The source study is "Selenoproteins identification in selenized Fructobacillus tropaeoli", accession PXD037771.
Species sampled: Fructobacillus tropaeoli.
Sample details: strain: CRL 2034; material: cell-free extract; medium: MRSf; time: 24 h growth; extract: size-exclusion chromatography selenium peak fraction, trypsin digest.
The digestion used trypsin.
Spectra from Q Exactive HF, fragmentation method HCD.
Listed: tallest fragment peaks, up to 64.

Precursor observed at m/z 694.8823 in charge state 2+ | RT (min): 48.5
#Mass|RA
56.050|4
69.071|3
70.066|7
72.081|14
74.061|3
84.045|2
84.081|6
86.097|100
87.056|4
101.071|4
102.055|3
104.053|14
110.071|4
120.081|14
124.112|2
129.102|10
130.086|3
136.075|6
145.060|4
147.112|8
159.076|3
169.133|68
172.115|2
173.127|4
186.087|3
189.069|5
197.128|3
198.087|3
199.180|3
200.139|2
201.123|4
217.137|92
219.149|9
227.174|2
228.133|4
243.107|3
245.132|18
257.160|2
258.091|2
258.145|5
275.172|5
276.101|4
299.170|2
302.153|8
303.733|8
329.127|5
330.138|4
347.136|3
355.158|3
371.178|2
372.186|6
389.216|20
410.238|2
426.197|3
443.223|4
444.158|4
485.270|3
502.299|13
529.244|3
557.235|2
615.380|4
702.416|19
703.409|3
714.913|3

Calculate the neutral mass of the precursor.
(m/z − 1.00728) × 2 = 1387.750 Da.

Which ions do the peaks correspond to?
147.112 -> y1 +K, 275.172 -> y2 +Q, 389.216 -> y3 +N, 502.299 -> y4 +L, 615.380 -> y5 +L, 702.416 -> y6 +S, 245.132 -> b2 +IM, 302.153 -> b3 +G, 129.102 -> y1-H2O, 130.086 -> y1-NH3, 257.160 -> y2-H2O, 258.145 -> y2-NH3, 372.186 -> y3-NH3, 485.270 -> y4-NH3, 371.178 -> b4-H2O, 557.235 -> b6-NH3, 217.137 -> a2, 145.060 -> internal GS, 159.076 -> internal SA, 173.127 -> internal IS-CO, 186.087 -> internal AN, 189.069 -> internal MG, 199.180 -> internal LL-CO, 200.139 -> internal NI-CO, 201.123 -> internal IS, 227.174 -> internal LL, 228.133 -> internal NI, 243.107 -> internal NQ, 258.091 -> internal MGS-H2O, 276.101 -> internal MGS, 299.170 -> internal ANI, 330.138 -> internal GSAN, 347.136 -> internal MGSA, 84.045 -> imm Q-NH3, 84.081 -> imm K-NH3, 86.097 -> imm L/I, 87.056 -> imm N, 101.071 -> imm Q, 104.053 -> imm M

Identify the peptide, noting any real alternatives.
1. IMGSANISLLNQK | 99%

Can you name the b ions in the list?
b2 and b3.

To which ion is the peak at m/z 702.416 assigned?
m/z 702.416 is labelled y6, which refers to the last 6 residues (SLLNQK), charge 1+.